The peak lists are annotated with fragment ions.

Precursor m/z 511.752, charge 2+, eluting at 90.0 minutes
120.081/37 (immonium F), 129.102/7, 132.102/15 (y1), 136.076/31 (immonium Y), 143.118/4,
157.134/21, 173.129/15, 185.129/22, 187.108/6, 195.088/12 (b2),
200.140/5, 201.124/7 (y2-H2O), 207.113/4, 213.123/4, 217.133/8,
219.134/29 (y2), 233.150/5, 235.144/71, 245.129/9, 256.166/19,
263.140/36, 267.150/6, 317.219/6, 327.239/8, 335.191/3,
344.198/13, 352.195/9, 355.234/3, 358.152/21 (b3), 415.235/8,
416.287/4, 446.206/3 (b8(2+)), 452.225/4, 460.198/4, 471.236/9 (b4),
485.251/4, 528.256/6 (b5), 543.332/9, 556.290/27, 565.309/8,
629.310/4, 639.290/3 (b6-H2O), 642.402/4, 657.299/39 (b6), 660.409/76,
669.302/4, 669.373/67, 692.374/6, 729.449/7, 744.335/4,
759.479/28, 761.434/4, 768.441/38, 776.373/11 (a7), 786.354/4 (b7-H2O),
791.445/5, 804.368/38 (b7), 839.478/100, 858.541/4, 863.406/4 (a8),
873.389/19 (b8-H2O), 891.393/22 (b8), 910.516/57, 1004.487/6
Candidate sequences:
#1 GHYLGEFSI (confidence 0.99)
Modifications: none
Molecular formula: C48H67N11O14
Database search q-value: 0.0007
Taxon: Homo sapiens
Likely co-fragmented peptide: IAAVIARFY, charge 2, m/z 512.30; its peaks: 185.129 (b2); 256.166 (b3); 355.234 (b4); 485.251 (y3); 556.290 (y4); 669.373 (y5); 768.441 (y6); 839.478 (y7); 910.516 (y8)

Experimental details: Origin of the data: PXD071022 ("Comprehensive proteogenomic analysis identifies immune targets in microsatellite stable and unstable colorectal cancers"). The biological material was derived from Homo sapiens. Sample details: material: primary tumor tissue (colon); clinical group: colorectal adenocarcinoma; extract: HLA class I peptides (W6/32 immunoprecipitation). Protease treatment was omitted before the peptides were measured. Instrument = Orbitrap Ascend.